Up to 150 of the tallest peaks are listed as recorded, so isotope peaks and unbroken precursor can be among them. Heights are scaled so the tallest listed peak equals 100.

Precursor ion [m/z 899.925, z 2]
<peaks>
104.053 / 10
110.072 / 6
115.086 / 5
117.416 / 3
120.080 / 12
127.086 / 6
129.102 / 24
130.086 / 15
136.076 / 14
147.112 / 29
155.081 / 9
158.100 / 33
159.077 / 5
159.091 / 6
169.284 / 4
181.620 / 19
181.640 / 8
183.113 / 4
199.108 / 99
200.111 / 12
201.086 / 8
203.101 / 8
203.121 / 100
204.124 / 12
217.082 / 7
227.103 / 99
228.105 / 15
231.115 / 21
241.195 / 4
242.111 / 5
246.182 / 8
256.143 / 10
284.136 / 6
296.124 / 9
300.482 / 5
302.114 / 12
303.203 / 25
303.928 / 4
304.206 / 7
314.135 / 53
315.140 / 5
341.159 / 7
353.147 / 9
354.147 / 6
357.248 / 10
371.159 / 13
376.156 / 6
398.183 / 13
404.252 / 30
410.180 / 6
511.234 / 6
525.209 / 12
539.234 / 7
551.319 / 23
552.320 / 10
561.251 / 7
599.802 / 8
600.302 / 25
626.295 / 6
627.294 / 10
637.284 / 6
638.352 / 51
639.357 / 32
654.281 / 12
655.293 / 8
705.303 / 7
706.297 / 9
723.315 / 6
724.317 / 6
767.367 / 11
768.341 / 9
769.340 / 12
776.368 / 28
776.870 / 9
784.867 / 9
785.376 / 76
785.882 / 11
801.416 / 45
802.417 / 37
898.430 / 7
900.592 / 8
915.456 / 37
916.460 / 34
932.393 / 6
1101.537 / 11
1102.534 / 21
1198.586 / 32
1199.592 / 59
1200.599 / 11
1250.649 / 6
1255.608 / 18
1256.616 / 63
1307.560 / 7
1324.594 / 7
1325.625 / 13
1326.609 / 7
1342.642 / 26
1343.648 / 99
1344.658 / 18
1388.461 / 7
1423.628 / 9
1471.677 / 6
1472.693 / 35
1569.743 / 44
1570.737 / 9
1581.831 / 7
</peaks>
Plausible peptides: {"MVPESGPWNYSFTGVK": "secure"}
Share of listed intensity explained: 43%
Bond coverage: 14 of 15
Neutral mass: 1797.835 Da
Peak identities: 203.121 a2, 314.135 internal-PES, 638.352 y6, 801.416 y7, 915.456 y8, 802.417 y7+i, 916.460 y8+i, 639.357 y6+i, 1198.586 y10, 404.252 y4, 147.112 y1, 776.368 y14-NH3^2, 1342.642 y12, 303.203 y3, 129.102 y1-H2O, 551.319 y5, 231.115 b2, 1255.608 y11, 130.086 y1-NH3, 136.076 immonium Y, 371.159 internal-PESG, 398.183 internal-PWN, 1325.625 y12-NH3, 120.080 immonium F, 204.124 a2+i, 1101.537 y9, 104.053 immonium M, 552.320 y5+i, 296.124 internal-PES-H2O, 776.870 y14-NH3^2+i, 784.867 y14^2, 246.182 y2, 599.802 y10^2, 341.159 internal-GPW, 304.206 y3+i, 159.091 immonium W, 1471.677 y13, 315.140 internal-PES+i, 242.111 internal-SGP

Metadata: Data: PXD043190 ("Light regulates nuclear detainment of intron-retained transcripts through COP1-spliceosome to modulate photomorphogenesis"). The sample material stems from Arabidopsis thaliana. Recorded for this sample: genotype: DCS3 overexpression (HA tag); treatment: immunoprecipitation bait DCS3 (HA tag). The digest was prepared with trypsin. These are HCD spectra acquired on Orbitrap Fusion.